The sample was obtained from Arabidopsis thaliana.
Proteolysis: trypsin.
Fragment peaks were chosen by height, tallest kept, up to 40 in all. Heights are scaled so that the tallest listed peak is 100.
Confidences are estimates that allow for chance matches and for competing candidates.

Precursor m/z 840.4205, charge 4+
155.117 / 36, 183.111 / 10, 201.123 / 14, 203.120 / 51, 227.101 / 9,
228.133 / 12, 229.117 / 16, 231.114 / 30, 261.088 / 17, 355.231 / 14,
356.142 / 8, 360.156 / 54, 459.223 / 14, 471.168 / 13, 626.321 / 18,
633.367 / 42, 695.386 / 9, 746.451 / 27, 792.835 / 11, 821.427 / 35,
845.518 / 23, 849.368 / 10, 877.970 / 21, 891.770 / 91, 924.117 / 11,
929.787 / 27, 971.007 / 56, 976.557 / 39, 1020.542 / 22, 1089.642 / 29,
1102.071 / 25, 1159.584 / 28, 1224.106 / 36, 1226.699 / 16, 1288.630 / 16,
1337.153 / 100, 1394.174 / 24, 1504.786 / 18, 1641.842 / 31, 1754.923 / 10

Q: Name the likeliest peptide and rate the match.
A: {"VMEVINPEEDYVWIHDYHLMVLPTFLR": "99%"}

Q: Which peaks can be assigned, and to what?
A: 201.123 = EV-CO internal; 203.120 = a2; 227.101 = PE internal; 228.133 = IN internal; 229.117 = EV internal; 231.114 = b2; 261.088 = ME internal; 356.142 = PEE internal; 360.156 = b3; 459.223 = b4; 471.168 = PEED internal; 633.367 = y5; 695.386 = y11(2+); 746.451 = y6; 821.427 = y13(2+); 845.518 = y7; 877.970 = y14(2+); 891.770 = y21(3+); 929.787 = y22(3+); 971.007 = y15(2+); 976.557 = y8; 1020.542 = y16(2+); 1089.642 = y9; 1102.071 = y17(2+); 1159.584 = y18(2+); 1224.106 = y19(2+); 1226.699 = y10; 1288.630 = y20(2+); 1337.153 = y21(2+); 1394.174 = y22(2+); 1504.786 = y12; 1641.842 = y13; 1754.923 = y14

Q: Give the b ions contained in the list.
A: b2, b3 and b4.

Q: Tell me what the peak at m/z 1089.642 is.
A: At m/z 1089.642 the ion is y9, which denotes the last 9 residues (LMVLPTFLR), charge 1+.